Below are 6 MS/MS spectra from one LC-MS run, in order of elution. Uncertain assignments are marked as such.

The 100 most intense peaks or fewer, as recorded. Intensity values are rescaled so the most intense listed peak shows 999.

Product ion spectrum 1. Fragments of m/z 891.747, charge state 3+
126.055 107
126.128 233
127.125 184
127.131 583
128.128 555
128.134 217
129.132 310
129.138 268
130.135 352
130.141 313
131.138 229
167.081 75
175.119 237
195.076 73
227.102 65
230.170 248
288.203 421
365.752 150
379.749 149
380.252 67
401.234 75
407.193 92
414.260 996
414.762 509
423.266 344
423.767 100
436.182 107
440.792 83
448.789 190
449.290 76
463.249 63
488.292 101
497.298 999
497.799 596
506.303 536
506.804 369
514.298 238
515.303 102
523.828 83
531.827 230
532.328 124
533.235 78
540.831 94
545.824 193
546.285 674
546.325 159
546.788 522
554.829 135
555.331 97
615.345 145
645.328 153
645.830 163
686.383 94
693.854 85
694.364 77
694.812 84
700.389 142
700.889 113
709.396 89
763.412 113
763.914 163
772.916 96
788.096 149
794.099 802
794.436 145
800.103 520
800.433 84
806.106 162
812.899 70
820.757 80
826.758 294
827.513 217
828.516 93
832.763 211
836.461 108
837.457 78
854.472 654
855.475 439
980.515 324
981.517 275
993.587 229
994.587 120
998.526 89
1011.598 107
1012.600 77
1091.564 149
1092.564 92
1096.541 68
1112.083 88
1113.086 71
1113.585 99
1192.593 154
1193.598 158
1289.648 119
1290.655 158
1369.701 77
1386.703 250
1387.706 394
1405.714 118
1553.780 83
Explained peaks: 175.119 y1+ | 1091.564 b6+ | 546.285 b6++ | 1192.593 b7+ | 230.170 tag ion | 126.128 reporter | 127.125 reporter | 127.131 reporter | 128.128 reporter | 128.134 reporter | 129.132 reporter | 129.138 reporter | 130.135 reporter | 130.141 reporter | 131.138 reporter | 546.788 b6++ iso1 | 1092.564 b6+ iso1 | 1193.598 b7+ iso1
Possible identities: {"(tmt)-YY(ph)LRVSTVTTHSS(ph)DSEVPSR": "very low", "(tmt)-YYLRVS(ph)TVTT(ph)HSSDSEVPSR": "very low", "(tmt)-YY(ph)LRVSTVTT(ph)HSSDSEVPSR": "very low", "(tmt)-YY(ph)LRVSTVT(ph)THSSDSEVPSR": "very low"}
Precursor neutral mass: 2672.219 Da

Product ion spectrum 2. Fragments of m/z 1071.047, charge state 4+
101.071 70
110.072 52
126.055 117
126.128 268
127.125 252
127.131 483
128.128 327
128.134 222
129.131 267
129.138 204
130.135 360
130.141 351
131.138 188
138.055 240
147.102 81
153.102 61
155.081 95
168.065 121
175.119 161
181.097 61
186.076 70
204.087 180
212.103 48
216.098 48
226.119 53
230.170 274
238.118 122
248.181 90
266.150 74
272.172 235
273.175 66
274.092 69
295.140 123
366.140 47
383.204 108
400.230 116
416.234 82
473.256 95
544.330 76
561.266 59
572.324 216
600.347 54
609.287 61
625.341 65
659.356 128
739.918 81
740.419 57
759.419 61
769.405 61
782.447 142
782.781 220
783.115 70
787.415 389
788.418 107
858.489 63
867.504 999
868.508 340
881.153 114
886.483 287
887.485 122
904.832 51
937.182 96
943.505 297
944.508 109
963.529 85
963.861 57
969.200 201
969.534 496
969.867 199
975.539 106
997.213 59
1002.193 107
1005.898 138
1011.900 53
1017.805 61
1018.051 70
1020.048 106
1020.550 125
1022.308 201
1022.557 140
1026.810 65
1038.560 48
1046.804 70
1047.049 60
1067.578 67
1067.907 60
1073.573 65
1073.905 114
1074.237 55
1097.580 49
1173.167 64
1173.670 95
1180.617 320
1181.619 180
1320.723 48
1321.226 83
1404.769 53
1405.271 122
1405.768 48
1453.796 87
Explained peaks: 175.119 y1+ | 400.230 y3+ | 600.347 y5+ | 867.504 y8+ | 1173.167 y20++ | 782.447 y20+++ | 416.234 b2+ | 473.256 b3+ | 572.324 b4+ | 659.356 b5+ | 787.415 b6+ | 886.483 b7+ | 943.505 b8+ | 1097.580 b10+ | 383.204 y3-NH3+ | 1320.723 y23-H3PO4++ | 1404.769 y25-H3PO4++ | 769.405 b6-H2O+ | 1180.617 b11-H3PO4+ | 544.330 a4+ | 759.419 a6+ | 858.489 a7+ | 212.103 int GPG | 266.150 int PPA | 101.071 imm. Q | 230.170 tag ion | 126.128 reporter | 127.125 reporter | 127.131 reporter | 128.128 reporter | 128.134 reporter | 129.131 reporter | 129.138 reporter | 130.135 reporter | 130.141 reporter | 131.138 reporter | 782.781 y20+++ iso1 | 783.115 y20+++ iso2 | 788.418 b6+ iso1 | 868.508 y8+ iso1 | 887.485 b7+ iso1 | 944.508 b8+ iso1 | 1173.670 y20++ iso1 | 1181.619 b11-H3PO4+ iso1 | 1321.226 y23-H3PO4++ iso1 | 1405.271 y25-H3PO4++ iso1 | 1405.768 y25-H3PO4++ iso2
Possible identities: {"(tmt)-GEGVSQVGPGT(ph)PPAPES(ph)PRK(tmt)PISGVQGNDPGISLPQR": "fairly high", "(tmt)-GEGVSQVGPGT(ph)PPAPESPRK(tmt)PIS(ph)GVQGNDPGISLPQR": "very low"}
Formula: C173[13C]8H298N50[15N]2O63P2
Cleavages seen: 13 of 36
Species: Mus musculus
Precursor neutral mass: 4280.159 Da
Order not fixed by the main ion series: G1-E2, P9-G10, T11-S17, P18-D29, P30-I32, S33-L34, P35-Q36

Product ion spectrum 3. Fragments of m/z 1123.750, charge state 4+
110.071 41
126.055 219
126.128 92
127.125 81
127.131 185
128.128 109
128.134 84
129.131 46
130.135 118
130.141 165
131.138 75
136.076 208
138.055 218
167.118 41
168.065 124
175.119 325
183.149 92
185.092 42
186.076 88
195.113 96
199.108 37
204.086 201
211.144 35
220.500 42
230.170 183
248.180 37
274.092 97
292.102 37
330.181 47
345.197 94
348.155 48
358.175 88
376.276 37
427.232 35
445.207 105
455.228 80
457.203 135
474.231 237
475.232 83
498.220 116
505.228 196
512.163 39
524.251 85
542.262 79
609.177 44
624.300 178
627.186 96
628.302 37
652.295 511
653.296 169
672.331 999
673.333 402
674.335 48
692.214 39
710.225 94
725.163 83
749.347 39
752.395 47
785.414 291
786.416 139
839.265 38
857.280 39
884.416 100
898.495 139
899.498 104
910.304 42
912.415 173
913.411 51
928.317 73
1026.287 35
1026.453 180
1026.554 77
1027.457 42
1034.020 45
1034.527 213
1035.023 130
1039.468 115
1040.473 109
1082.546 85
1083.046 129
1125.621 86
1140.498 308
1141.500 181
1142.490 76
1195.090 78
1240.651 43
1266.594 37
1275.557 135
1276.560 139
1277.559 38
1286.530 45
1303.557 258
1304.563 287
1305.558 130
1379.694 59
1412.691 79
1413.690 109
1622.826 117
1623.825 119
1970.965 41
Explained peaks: 175.119 y1+ | 474.231 y4+ | 672.331 y6+ | 785.414 y7+ | 898.495 y8+ | 1026.554 y9+ | 1125.621 y10+ | 1240.651 y11+ | 1412.691 y13+ | 1622.826 y15+ | 1034.020 y19++ | 1082.546 y20++ | 345.197 b1+ | 505.228 b2+ | 652.295 b3+ | 749.347 b4+ | 912.415 b5+ | 1026.453 b6+ | 1140.498 b7+ | 1303.557 b8+ | 457.203 y4-NH3+ | 1286.530 b8-NH3+ | 624.300 a3+ | 884.416 a5+ | 1275.557 a8+ | 167.118 int PP-CO | 183.149 int PI-CO | 185.092 int SP | 195.113 int PP | 199.108 int PT | 211.144 int PI | 348.155 int PYS | 358.175 int PPY | 445.207 int PPYS | 455.228 int PPPY | 498.220 int PIGDD | 542.262 int PPPYS | 725.163 int PDS(ph)DDD | 136.076 imm. Y | 230.170 tag ion | 126.128 reporter | 127.125 reporter | 127.131 reporter | 128.128 reporter | 128.134 reporter | 129.131 reporter | 130.135 reporter | 130.141 reporter | 131.138 reporter | 475.232 y4+ iso1 | 653.296 b3+ iso1 | 673.333 y6+ iso1 | 674.335 y6+ iso2 | 786.416 y7+ iso1 | 899.498 y8+ iso1 | 913.411 b5+ iso1 | 1027.457 b6+ iso1 | 1083.046 y20++ iso1 | 1141.500 b7+ iso1 | 1276.560 a8+ iso1 | 1277.559 a8+ iso2 | 1304.563 b8+ iso1 | 1305.558 b8+ iso2 | 1413.690 y13+ iso1 | 1623.825 y15+ iso1
Possible identities: {"(tmt)-DC(cam)FPYNNYPDS(ph)DDDTEAPPPYSPIGDDVQLLPTPSDR": "low", "(tmt)-DC(cam)FPYNNYPDSDDDT(ph)EAPPPYSPIGDDVQLLPTPSDR": "very low"}
Species: Mus musculus
Precursor neutral mass: 4490.971 Da

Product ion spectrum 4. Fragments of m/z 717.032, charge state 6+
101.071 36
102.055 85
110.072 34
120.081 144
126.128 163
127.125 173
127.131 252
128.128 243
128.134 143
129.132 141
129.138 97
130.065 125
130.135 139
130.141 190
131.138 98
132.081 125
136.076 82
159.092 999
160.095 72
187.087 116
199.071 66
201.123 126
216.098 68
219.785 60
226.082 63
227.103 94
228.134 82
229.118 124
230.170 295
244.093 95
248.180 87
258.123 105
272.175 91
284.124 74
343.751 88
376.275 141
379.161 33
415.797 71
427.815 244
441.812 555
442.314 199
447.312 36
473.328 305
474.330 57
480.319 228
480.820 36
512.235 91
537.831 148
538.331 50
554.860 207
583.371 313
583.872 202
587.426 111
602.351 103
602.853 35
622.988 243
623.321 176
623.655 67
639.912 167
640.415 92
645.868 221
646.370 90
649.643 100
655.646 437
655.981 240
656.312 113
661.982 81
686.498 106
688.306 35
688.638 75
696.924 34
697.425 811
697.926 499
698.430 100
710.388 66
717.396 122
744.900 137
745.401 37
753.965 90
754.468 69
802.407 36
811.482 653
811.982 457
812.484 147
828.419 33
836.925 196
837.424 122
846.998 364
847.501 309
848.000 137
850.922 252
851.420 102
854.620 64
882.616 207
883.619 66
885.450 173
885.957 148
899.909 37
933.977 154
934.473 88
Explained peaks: 376.275 y1+ | 473.328 y2+ | 415.797 y3++ | 480.319 y4++ | 537.831 y5++ | 602.351 y6++ | 645.868 y7++ | 710.388 y8++ | 688.306 y13+++ | 587.426 b1+ | 686.498 b2+ | 343.751 b2++ | 882.616 b4+ | 441.812 b4++ | 554.860 b6++ | 583.371 b7++ | 639.912 b8++ | 697.425 b9++ | 753.965 b10++ | 811.482 b11++ | 846.998 b12++ | 744.900 y9-H3PO4++ | 802.407 y10-H3PO4++ | 854.620 a4+ | 201.123 int LD-CO | 216.098 int NE-CO | 226.082 int NE-H2O | 227.103 int PE | 228.134 int IN | 229.118 int LD | 244.093 int NE | 258.123 int AW | 284.124 int PEG | 512.235 int PEGLD | 102.055 imm. E | 159.092 imm. W | 230.170 tag ion | 126.128 reporter | 127.125 reporter | 127.131 reporter | 128.128 reporter | 128.134 reporter | 129.132 reporter | 129.138 reporter | 130.135 reporter | 130.141 reporter | 131.138 reporter | 160.095 imm. W iso1 | 442.314 b4++ iso1 | 474.330 y2+ iso1 | 480.820 y4++ iso1 | 538.331 y5++ iso1 | 583.872 b7++ iso1 | 602.853 y6++ iso1 | 640.415 b8++ iso1 | 646.370 y7++ iso1 | 688.638 y13+++ iso1 | 697.926 b9++ iso1 | 698.430 b9++ iso2 | 745.401 y9-H3PO4++ iso1 | 754.468 b10++ iso1 | 811.982 b11++ iso1 | 812.484 b11++ iso2 | 847.501 b12++ iso1 | 848.000 b12++ iso2 | 883.619 b4+ iso1
Possible identities: {"(tmt)-K(tmt)VPVPEGLDLDAWINEPPS(ph)DS(ph)ESEDEK(tmt)PK(tmt)": "fairly high", "(tmt)-K(tmt)VPVPEGLDLDAWINEPPS(ph)DSES(ph)EDEK(tmt)PK(tmt)": "very low"}
Formula: C173[13C]16H300N38[15N]4O66P2
Cleavages seen: 19 of 28
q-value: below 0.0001
Species: Mus musculus
Precursor neutral mass: 4296.148 Da
Order not fixed by the main ion series: P3-V4, P5-E6, W13-E16, P17-S21

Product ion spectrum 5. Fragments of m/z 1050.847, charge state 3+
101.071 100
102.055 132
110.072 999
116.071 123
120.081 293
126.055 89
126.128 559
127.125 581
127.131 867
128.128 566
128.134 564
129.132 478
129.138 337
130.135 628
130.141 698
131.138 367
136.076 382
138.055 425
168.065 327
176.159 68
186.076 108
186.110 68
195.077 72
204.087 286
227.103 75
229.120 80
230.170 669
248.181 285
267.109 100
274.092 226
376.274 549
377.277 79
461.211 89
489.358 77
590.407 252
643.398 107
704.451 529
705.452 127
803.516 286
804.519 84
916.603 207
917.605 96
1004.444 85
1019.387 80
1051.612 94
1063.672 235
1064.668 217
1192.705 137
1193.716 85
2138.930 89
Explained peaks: 376.274 y1+ | 489.358 y2+ | 590.407 y3+ | 704.451 y4+ | 803.516 y5+ | 916.603 y6+ | 1063.672 y7+ | 1192.705 y8+ | 1019.387 b6+ | 229.120 int ID | 267.109 int HE | 101.071 imm. Q | 102.055 imm. E | 110.072 imm. H | 120.081 imm. F | 136.076 imm. Y | 230.170 tag ion | 126.128 reporter | 127.125 reporter | 127.131 reporter | 128.128 reporter | 128.134 reporter | 129.132 reporter | 129.138 reporter | 130.135 reporter | 130.141 reporter | 131.138 reporter | 377.277 y1+ iso1 | 705.452 y4+ iso1 | 804.519 y5+ iso1 | 917.605 y6+ iso1 | 1064.668 y7+ iso1 | 1193.716 y8+ iso1
Possible identities: {"(tmt)-DSS(ph)QEYTDSTGIDLHEFLVNTLK(tmt)": "very low", "(tmt)-DS(ph)SQEYTDSTGIDLHEFLVNTLK(tmt)": "very low", "(tmt)-DSSQEY(ph)TDSTGIDLHEFLVNTLK(tmt)": "very low"}
Precursor neutral mass: 3149.519 Da

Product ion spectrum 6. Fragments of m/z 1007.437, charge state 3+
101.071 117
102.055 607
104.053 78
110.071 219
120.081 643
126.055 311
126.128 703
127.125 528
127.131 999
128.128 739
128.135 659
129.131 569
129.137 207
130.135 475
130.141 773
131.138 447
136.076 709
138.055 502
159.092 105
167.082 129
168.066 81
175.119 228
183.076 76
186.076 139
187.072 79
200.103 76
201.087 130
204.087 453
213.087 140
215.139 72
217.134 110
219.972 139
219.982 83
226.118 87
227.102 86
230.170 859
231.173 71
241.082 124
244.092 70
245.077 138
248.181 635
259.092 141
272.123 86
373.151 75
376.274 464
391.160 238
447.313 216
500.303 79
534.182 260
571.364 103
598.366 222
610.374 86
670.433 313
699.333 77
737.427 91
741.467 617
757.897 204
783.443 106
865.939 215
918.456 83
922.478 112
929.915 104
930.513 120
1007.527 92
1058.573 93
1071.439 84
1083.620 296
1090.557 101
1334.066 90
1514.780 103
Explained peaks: 175.119 y1+ | 1514.780 y10+ | 757.897 y10++ | 865.939 y12++ | 922.478 y13++ | 187.072 b2+ | 534.182 b5-H3PO4+ | 102.055 a1+ | 120.081 imm. F | 136.076 imm. Y | 159.092 imm. W | 230.170 tag ion | 126.128 reporter | 127.125 reporter | 127.131 reporter | 128.128 reporter | 128.135 reporter | 129.131 reporter | 129.137 reporter | 130.135 reporter | 130.141 reporter | 131.138 reporter | 231.173 tag ion iso1
Possible identities: {"(ac)-SGS(ph)YDEASEEITDSFWEVGNYK(tmt)R": "low", "(ac)-S(ph)GSYDEASEEITDSFWEVGNYK(tmt)R": "low", "(ac)-SGSYDEAS(ph)EEITDSFWEVGNYK(tmt)R": "very low"}
Species: Mus musculus
Precursor neutral mass: 3019.289 Da

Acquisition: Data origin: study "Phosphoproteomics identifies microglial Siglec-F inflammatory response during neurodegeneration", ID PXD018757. organism=Mus musculus. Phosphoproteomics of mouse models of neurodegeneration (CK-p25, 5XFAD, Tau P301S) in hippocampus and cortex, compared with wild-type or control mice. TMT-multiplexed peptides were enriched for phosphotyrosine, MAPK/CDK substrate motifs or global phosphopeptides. The sample: method: TMT labelled, phosphopeptide enrichment, LC-MS/MS. The protease used was trypsin. Fragmentation = HCD.